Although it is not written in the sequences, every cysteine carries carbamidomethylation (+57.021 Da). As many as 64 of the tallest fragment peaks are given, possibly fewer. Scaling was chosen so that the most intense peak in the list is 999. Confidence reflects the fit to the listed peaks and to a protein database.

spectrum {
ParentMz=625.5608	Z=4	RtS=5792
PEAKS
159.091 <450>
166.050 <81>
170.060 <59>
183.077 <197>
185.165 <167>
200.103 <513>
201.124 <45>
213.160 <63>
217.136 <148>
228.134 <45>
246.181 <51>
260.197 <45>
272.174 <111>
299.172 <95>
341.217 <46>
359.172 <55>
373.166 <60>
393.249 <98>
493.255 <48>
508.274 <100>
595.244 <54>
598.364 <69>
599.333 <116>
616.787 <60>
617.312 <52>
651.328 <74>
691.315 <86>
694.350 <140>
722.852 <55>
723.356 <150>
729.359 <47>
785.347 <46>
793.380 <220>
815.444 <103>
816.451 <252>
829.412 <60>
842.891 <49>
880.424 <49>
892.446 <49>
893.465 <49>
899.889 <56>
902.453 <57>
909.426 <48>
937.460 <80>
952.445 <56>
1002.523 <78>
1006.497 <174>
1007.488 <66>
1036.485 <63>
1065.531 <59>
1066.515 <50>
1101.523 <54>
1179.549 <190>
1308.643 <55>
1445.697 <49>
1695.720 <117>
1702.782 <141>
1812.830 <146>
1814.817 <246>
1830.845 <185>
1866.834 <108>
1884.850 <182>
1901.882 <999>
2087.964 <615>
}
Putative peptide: AQVLWAQEEHKNQGWWDFVK
Est. probability: 99%
Also possible: none
PTMs: none
Monoisotopic mass: 2498.2131 Da
Precursor mass error: +0.4 ppm
Share of listed intensity explained: 59%
Cleavages seen: 15 of 19
Order not shown by the fragments: A1-Q2, H10-K11, V19-K20
Ion assignments: y15 (1901.882), y16 (2087.964), b2 (200.103), W immonium (159.091), b2-NH3 (183.077), y9 (1179.549), y14 (1830.845), y15-NH3 (1884.850), internal VL-CO (185.165), y14-H2O (1812.830), y13 (1702.782), y5 (694.350), y4 (508.274), y3 (393.249), b3 (299.172), y7 (937.460), internal VL (213.160), internal WW (373.166), y8 (1065.531), y11++ (722.852), y2 (246.181), y13-H2O++ (842.891), y6 (880.424), b8-NH3 (909.426), internal QVL (341.217), internal QV (228.134)

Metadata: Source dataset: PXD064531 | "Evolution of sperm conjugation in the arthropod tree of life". Experimental condition: organism: Cuerna striata; material: spermatostyles (pooled from several males); extract: SDS-PAGE gel slice, in-gel tryptic digest; fraction: gel slice 2. Peptides were generated by digestion with trypsin. The measurements were made on Orbitrap Fusion Lumos.